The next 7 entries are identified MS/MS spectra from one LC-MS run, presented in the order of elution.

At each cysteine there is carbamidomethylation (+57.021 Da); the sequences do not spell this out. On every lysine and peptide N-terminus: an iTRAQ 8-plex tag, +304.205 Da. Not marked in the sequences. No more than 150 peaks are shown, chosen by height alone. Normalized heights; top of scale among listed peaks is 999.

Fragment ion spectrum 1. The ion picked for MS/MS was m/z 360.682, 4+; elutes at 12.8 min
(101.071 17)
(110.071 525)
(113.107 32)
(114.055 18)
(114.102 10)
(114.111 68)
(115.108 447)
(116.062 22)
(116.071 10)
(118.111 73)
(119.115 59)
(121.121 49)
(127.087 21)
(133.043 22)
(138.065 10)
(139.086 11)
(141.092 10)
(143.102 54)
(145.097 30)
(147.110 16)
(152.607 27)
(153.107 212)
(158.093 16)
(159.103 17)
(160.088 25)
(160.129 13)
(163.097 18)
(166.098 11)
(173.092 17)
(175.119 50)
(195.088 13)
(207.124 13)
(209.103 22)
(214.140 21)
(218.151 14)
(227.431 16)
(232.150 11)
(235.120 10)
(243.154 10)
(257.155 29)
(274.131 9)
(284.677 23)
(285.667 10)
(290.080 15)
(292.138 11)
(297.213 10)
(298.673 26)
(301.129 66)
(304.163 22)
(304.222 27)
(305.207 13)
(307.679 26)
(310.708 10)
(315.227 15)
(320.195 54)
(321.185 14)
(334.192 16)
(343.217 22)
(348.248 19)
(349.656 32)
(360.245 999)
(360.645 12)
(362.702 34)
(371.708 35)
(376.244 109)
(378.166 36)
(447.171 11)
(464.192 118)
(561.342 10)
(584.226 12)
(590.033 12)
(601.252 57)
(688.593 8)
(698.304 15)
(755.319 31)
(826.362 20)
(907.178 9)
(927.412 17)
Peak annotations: 175.119 -> y1 +R; 304.163 -> y2 +E; 464.192 -> y3 +C; 601.252 -> y4 +H; 301.129 -> y4^2; 698.304 -> y5 +P; 349.656 -> y5^2; 755.319 -> y6 +G; 378.166 -> y6^2; 826.362 -> y7 +A; 927.412 -> y8 +T; 376.244 -> b1 +A; 257.155 -> b2^2 +H; 307.679 -> b3^2 +T; 371.708 -> b5^2 +AG; 158.093 -> y1-NH3; 447.171 -> y3-NH3; 584.226 -> y4-NH3; 298.673 -> b3-H2O^2; 334.192 -> b4-H2O^2; 362.702 -> b5-H2O^2; 348.248 -> a1; 145.097 -> int. TA-CO; 173.092 -> int. TA; 207.124 -> int. PH-CO; 235.120 -> int. PH; 290.080 -> int. CE; 292.138 -> int. GPH; 110.071 -> H immonium; 133.043 -> C(cam) immonium; 113.107 -> tag reporter; 114.102 -> tag reporter; 114.111 -> tag reporter; 115.108 -> tag reporter; 118.111 -> tag reporter; 119.115 -> tag reporter; 121.121 -> tag reporter
Peptide: AHTAGPHCER
How sure: 0.99
Observed mass: 1438.699 Da

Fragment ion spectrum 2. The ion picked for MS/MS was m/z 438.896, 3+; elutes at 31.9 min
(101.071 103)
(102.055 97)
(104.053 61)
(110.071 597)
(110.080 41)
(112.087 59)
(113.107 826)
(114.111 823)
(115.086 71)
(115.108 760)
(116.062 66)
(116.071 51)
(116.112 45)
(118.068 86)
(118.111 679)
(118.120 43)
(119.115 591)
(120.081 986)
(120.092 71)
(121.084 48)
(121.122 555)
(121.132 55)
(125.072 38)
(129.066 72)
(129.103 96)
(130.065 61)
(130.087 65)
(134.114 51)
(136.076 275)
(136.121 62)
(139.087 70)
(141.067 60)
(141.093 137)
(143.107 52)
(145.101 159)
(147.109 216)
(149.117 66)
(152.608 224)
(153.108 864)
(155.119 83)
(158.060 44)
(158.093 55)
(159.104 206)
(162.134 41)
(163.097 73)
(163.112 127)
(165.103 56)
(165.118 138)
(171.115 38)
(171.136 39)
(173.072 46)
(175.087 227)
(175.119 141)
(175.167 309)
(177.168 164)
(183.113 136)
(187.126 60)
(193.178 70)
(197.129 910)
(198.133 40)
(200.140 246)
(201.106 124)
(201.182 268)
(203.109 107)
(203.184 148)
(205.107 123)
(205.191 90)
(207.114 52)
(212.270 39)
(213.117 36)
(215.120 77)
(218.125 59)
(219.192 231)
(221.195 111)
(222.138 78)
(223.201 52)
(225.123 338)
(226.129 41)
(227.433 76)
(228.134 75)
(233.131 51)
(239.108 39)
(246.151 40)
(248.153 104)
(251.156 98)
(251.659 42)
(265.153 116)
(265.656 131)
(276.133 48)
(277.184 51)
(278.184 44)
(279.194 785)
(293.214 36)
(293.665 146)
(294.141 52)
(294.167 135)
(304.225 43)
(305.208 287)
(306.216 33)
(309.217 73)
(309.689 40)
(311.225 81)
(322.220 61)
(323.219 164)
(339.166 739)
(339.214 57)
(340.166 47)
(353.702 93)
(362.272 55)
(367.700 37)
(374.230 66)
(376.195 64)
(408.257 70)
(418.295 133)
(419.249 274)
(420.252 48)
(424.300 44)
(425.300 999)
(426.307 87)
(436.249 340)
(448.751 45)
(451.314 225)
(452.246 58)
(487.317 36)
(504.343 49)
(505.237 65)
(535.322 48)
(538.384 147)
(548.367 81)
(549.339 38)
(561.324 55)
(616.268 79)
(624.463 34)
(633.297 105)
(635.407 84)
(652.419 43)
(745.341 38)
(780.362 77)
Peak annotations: 175.119 -> y1 +R; 376.195 -> y3 +NS; 505.237 -> y4 +E; 633.297 -> y5 +Q; 780.362 -> y6 +F; 436.249 -> b1 +M; 535.322 -> b2 +V; 158.093 -> y1-NH3; 616.268 -> y5-NH3; 408.257 -> a1; 101.071 -> Q immonium; 102.055 -> E immonium; 104.053 -> M immonium; 112.087 -> R-NH3 immonium; 113.107 -> tag reporter; 114.111 -> tag reporter; 115.108 -> tag reporter; 116.112 -> tag reporter; 118.111 -> tag reporter; 118.120 -> tag reporter; 119.115 -> tag reporter; 121.122 -> tag reporter
Peptide: MVFQENSR
How sure: 0.90
Observed mass: 1313.666 Da

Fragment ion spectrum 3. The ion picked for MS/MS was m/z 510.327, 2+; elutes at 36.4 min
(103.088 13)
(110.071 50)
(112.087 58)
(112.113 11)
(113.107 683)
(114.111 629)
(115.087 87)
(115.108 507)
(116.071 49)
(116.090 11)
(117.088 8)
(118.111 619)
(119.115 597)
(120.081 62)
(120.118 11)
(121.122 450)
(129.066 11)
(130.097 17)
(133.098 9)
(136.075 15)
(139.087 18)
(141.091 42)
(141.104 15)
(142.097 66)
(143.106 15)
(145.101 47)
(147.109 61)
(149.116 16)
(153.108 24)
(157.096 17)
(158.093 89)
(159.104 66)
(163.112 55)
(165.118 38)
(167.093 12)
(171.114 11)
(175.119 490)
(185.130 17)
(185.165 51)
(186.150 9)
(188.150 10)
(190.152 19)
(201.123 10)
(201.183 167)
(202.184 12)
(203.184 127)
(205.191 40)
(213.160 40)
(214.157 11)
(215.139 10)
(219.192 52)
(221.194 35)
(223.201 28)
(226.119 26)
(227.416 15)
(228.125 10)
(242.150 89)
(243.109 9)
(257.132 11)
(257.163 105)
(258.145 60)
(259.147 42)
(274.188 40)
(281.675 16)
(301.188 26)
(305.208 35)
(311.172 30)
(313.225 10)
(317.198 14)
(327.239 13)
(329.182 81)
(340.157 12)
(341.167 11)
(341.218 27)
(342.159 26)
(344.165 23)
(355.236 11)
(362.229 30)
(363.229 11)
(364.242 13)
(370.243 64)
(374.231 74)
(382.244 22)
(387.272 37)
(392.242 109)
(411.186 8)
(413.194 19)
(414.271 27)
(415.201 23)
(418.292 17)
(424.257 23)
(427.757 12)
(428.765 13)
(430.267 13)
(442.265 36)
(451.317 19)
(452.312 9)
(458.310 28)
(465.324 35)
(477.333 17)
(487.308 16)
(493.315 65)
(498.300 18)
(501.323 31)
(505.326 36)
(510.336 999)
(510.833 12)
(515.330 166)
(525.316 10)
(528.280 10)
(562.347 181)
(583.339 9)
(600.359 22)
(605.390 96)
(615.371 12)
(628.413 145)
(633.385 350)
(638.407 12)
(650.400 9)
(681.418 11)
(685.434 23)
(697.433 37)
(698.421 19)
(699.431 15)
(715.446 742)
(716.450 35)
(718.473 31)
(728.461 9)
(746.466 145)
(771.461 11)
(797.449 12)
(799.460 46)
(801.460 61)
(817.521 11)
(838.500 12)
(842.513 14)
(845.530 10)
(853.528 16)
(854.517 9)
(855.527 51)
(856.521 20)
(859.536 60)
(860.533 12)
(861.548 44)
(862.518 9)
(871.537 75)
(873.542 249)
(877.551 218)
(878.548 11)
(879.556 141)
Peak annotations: 175.119 -> y1 +R; 274.188 -> y2 +V; 387.272 -> y3 +L; 458.310 -> y4 +A; 515.330 -> y5 +G; 628.413 -> y6 +L; 392.242 -> b1 +S; 505.326 -> b2 +L; 562.347 -> b3 +G; 633.385 -> b4 +A; 746.466 -> b5 +L; 845.530 -> b6 +V; 158.093 -> y1-NH3; 257.163 -> y2-NH3; 370.243 -> y3-NH3; 498.300 -> y5-NH3; 615.371 -> b4-H2O; 728.461 -> b5-H2O; 364.242 -> a1; 477.333 -> a2; 605.390 -> a4; 718.473 -> a5; 501.323 -> parent-H2O^2; 242.150 -> int. LGA; 341.218 -> int. GALV; 355.236 -> int. LGAL; 112.087 -> R-NH3 immonium; 113.107 -> tag reporter; 114.111 -> tag reporter; 115.108 -> tag reporter; 118.111 -> tag reporter; 119.115 -> tag reporter; 120.118 -> tag reporter; 121.122 -> tag reporter
Peptide: SLGALVR
How sure: 0.99
Observed mass: 1018.639 Da

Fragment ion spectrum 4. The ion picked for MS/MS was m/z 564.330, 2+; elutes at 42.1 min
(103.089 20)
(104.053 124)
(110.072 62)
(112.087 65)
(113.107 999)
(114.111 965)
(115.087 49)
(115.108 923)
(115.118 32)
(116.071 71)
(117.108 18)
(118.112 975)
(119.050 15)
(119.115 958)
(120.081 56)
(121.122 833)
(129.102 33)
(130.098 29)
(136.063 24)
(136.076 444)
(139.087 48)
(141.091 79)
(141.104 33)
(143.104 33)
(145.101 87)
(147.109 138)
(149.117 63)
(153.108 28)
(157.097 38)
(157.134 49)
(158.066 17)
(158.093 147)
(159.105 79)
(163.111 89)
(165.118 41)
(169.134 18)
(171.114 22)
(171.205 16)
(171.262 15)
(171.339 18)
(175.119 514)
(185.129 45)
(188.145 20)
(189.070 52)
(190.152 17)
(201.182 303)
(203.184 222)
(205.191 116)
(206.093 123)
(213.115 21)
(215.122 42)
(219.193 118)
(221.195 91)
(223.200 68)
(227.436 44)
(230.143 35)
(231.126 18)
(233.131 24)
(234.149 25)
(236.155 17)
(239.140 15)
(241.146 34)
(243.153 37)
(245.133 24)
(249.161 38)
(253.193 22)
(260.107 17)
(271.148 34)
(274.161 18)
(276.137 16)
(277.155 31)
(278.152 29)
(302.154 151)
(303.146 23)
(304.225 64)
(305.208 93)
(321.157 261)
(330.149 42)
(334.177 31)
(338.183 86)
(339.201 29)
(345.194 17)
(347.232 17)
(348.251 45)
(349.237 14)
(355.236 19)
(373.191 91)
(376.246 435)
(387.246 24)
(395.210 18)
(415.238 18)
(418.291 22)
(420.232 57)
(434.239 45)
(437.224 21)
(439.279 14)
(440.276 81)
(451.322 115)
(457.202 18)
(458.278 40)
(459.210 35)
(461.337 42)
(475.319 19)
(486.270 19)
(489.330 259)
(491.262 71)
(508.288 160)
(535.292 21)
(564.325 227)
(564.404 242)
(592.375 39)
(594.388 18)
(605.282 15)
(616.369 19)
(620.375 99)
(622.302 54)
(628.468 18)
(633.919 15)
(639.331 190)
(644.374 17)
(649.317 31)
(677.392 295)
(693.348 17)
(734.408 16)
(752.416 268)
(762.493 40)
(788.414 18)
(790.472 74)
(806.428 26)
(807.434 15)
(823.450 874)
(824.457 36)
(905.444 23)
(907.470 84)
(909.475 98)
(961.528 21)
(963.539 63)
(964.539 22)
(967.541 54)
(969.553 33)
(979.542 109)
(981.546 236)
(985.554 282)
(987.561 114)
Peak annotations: 175.119 -> y1 +R; 338.183 -> y2 +Y; 508.288 -> y4 +GL; 639.331 -> y5 +M; 752.416 -> y6 +L; 376.246 -> b1 +A; 489.330 -> b2 +L; 620.375 -> b3 +M; 677.392 -> b4 +G; 790.472 -> b5 +L; 158.093 -> y1-NH3; 321.157 -> y2-NH3; 434.239 -> y3-NH3; 491.262 -> y4-NH3; 622.302 -> y5-NH3; 348.251 -> a1; 461.337 -> a2; 592.375 -> a3; 302.154 -> int. LMG; 334.177 -> int. GLY; 415.238 -> int. LMGL; 104.053 -> M immonium; 112.087 -> R-NH3 immonium; 136.076 -> Y immonium; 113.107 -> tag reporter; 114.111 -> tag reporter; 115.108 -> tag reporter; 115.118 -> tag reporter; 117.108 -> tag reporter; 118.112 -> tag reporter; 119.115 -> tag reporter; 121.122 -> tag reporter
Peptide: ALMGLYR
How sure: 0.98
Observed mass: 1126.645 Da

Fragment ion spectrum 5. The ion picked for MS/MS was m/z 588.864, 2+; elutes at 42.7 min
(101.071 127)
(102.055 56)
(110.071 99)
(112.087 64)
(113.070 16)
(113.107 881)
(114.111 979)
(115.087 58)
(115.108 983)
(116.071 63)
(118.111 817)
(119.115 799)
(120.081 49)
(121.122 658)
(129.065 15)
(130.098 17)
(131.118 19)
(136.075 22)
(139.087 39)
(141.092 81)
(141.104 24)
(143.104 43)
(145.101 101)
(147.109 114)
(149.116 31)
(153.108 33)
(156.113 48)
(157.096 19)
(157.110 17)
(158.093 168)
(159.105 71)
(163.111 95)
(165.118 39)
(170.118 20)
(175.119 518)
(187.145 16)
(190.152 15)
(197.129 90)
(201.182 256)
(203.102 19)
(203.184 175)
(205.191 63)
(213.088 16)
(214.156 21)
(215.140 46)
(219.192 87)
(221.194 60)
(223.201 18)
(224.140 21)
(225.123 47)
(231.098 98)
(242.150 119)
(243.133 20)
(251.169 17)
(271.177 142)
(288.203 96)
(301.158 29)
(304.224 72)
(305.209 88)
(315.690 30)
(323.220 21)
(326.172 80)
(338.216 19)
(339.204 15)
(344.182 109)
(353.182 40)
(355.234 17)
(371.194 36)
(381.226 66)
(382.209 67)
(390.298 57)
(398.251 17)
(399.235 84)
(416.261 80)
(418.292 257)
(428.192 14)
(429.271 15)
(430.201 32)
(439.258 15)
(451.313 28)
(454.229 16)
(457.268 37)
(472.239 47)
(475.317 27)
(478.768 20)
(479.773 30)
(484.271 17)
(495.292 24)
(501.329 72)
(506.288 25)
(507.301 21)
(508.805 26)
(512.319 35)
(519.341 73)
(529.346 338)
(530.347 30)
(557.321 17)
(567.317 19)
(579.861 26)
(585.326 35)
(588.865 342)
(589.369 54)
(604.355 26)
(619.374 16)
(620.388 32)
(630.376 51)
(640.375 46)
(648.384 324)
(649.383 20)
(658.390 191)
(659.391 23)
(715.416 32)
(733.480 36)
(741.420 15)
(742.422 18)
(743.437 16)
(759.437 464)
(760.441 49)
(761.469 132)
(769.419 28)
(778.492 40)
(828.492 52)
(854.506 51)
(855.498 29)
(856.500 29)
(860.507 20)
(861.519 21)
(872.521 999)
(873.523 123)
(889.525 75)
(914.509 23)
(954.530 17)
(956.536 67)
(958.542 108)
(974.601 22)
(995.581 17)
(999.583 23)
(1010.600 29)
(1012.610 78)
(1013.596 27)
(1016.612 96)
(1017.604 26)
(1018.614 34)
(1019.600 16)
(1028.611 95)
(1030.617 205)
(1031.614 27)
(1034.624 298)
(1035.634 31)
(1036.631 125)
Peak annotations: 175.119 -> y1 +R; 288.203 -> y2 +L; 416.261 -> y3 +Q; 529.346 -> y4 +L; 658.390 -> y5 +E; 759.437 -> y6 +T; 418.292 -> b1 +L; 519.341 -> b2 +T; 648.384 -> b3 +E; 761.469 -> b4 +L; 889.525 -> b5 +Q; 158.093 -> y1-NH3; 271.177 -> y2-NH3; 398.251 -> y3-H2O; 399.235 -> y3-NH3; 512.319 -> y4-NH3; 640.375 -> y5-H2O; 741.420 -> y6-H2O; 742.422 -> y6-NH3; 501.329 -> b2-H2O; 630.376 -> b3-H2O; 390.298 -> a1; 620.388 -> a3; 733.480 -> a4; 579.861 -> parent-H2O^2; 588.865 -> parent^2; 203.102 -> int. TE-CO; 213.088 -> int. TE-H2O; 214.156 -> int. LQ-CO; 215.140 -> int. EL-CO; 225.123 -> int. EL-H2O; 231.098 -> int. TE; 242.150 -> int. LQ; 243.133 -> int. EL; 326.172 -> int. TEL-H2O; 344.182 -> int. TEL; 353.182 -> int. ELQ-H2O; 355.234 -> int. LQL; 371.194 -> int. ELQ; 472.239 -> int. TELQ; 101.071 -> Q immonium; 102.055 -> E immonium; 112.087 -> R-NH3 immonium; 113.107 -> tag reporter; 114.111 -> tag reporter; 115.108 -> tag reporter; 118.111 -> tag reporter; 119.115 -> tag reporter; 121.122 -> tag reporter; 530.347 -> y4 isotope; 589.369 -> parent^2 isotope; 649.383 -> b3 isotope; 659.391 -> y5 isotope; 760.441 -> y6 isotope
Peptide: LTELQLR
How sure: 0.99
Observed mass: 1175.713 Da

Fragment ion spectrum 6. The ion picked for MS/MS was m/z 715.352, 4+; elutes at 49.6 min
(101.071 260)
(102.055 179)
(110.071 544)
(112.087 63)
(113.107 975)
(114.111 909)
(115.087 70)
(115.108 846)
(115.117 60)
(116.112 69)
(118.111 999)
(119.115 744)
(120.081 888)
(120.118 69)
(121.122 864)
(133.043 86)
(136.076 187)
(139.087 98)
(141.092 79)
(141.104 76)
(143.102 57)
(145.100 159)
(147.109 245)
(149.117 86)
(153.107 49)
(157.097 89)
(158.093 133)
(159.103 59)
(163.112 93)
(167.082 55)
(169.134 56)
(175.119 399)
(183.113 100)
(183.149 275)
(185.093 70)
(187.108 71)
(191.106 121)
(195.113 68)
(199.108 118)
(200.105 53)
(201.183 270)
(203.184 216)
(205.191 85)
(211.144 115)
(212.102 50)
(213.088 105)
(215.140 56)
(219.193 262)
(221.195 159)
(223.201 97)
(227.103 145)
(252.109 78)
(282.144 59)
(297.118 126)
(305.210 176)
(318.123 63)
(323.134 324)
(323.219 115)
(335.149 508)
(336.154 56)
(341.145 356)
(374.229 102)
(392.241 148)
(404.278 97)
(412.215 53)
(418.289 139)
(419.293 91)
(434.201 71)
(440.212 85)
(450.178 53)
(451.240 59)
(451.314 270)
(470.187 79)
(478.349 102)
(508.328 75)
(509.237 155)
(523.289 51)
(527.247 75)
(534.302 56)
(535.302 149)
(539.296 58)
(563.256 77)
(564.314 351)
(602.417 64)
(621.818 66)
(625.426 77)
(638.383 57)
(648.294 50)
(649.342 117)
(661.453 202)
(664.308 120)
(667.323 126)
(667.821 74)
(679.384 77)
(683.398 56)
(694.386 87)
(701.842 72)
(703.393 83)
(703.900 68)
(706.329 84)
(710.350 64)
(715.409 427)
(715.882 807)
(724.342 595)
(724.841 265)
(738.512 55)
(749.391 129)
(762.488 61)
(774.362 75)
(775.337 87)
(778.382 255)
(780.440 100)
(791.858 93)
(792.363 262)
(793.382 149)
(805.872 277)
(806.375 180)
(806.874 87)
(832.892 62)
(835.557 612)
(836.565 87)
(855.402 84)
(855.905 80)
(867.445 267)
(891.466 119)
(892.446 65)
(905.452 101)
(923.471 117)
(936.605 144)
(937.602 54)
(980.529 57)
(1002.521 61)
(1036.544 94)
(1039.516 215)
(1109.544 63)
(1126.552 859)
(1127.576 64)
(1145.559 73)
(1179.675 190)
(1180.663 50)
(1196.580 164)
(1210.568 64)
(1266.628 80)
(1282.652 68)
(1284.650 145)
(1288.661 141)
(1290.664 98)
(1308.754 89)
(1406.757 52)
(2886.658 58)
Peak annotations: 175.119 -> y1 +R; 335.149 -> y2 +C; 450.178 -> y3 +D; 563.256 -> y4 +L; 664.308 -> y5 +T; 792.363 -> y6 +Q; 905.452 -> y7 +I; 535.302 -> b2 +TE; 749.391 -> b4 +VD; 923.471 -> b6 +SS; 1036.544 -> b7 +L; 1196.580 -> b8 +C; 667.323 -> b9^2 +H; 724.342 -> b10^2 +N; 805.872 -> b11^2 +Y; 855.402 -> b12^2 +V; 158.093 -> y1-NH3; 318.123 -> y2-NH3; 774.362 -> y6-H2O; 775.337 -> y6-NH3; 101.071 -> Q immonium; 102.055 -> E immonium; 110.071 -> H immonium; 112.087 -> R-NH3 immonium; 133.043 -> C(cam) immonium; 136.076 -> Y immonium; 305.210 -> tag ion; 113.107 -> tag reporter; 114.111 -> tag reporter; 115.108 -> tag reporter; 115.117 -> tag reporter; 116.112 -> tag reporter; 118.111 -> tag reporter; 119.115 -> tag reporter; 120.118 -> tag reporter; 121.122 -> tag reporter; 336.154 -> y2 isotope; 667.821 -> b9^2 isotope; 724.841 -> b10^2 isotope; 806.375 -> b11^2 isotope; 806.874 -> b11^2 2nd isotope; 855.905 -> b12^2 isotope
Peptide: TEVDSSLCHNYVFPIQTLDCR
How sure: 0.99
Observed mass: 2857.379 Da

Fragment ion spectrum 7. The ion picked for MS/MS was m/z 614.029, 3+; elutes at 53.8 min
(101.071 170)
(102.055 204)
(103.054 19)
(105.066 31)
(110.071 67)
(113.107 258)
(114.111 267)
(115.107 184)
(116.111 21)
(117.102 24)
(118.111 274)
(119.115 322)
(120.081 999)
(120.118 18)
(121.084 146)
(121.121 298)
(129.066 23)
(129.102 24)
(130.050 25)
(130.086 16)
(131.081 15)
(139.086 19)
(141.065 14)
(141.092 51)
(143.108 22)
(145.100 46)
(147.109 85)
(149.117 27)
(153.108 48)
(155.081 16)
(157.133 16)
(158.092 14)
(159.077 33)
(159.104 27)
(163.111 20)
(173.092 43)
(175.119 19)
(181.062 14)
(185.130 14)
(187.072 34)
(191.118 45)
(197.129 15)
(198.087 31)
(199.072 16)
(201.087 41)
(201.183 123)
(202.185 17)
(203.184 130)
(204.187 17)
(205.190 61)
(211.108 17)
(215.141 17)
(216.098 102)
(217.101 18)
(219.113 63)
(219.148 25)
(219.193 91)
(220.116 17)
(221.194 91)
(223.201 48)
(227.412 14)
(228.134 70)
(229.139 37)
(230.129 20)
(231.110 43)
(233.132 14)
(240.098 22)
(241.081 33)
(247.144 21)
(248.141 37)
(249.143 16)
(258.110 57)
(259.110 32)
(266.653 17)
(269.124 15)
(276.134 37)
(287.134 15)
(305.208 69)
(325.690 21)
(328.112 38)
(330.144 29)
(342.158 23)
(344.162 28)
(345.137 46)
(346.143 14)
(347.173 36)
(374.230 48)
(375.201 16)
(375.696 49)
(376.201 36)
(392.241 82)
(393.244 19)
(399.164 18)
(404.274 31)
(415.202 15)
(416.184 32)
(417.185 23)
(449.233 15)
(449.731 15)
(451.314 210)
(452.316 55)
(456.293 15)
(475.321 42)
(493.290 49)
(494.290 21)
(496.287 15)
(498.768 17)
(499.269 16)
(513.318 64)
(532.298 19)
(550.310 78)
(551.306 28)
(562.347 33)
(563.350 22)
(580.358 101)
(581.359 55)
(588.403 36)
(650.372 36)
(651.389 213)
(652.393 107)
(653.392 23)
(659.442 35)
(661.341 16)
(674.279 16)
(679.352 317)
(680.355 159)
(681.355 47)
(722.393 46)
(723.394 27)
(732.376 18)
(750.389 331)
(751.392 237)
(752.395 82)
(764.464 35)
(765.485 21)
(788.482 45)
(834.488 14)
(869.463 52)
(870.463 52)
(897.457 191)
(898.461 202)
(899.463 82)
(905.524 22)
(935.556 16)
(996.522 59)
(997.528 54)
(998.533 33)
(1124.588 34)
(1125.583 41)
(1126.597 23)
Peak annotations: 175.119 -> y1 +R; 456.293 -> y4 +PAL; 513.318 -> y5 +G; 650.372 -> y6 +H; 325.690 -> y6^2; 834.488 -> y8 +AL; 905.524 -> y9 +A; 404.274 -> b1 +V; 475.321 -> b2 +A; 588.403 -> b3 +L; 659.442 -> b4 +A; 788.482 -> b5 +E; 935.556 -> b6 +F; 158.092 -> y1-NH3; 496.287 -> y5-NH3; 102.055 -> E immonium; 110.071 -> H immonium; 113.107 -> tag reporter; 114.111 -> tag reporter; 115.107 -> tag reporter; 116.111 -> tag reporter; 117.102 -> tag reporter; 118.111 -> tag reporter; 119.115 -> tag reporter; 120.118 -> tag reporter; 121.121 -> tag reporter
Peptide: VALAEFAALHGPALR
How sure: 0.90
Observed mass: 1839.065 Da
Likely co-fragmented peptide: STGEAFVQFASQEIAEK (4+, m/z 613.33): 493.290 -> b2; 550.310 -> b3; 580.358 -> y2; 679.352 -> b4; 750.389 -> b5; 897.457 -> b6; 1124.588 -> b8

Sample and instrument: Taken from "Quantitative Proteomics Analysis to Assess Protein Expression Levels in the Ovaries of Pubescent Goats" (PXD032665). The sample material stems from Capra hircus. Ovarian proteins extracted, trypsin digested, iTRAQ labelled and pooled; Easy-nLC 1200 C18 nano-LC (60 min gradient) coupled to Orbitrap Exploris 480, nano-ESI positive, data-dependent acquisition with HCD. Conditions of this sample: strain: Anhui white goat; material: ovary; itraq mix: prepubertal and pubertal ovaries. The proteins underwent trypsin digestion.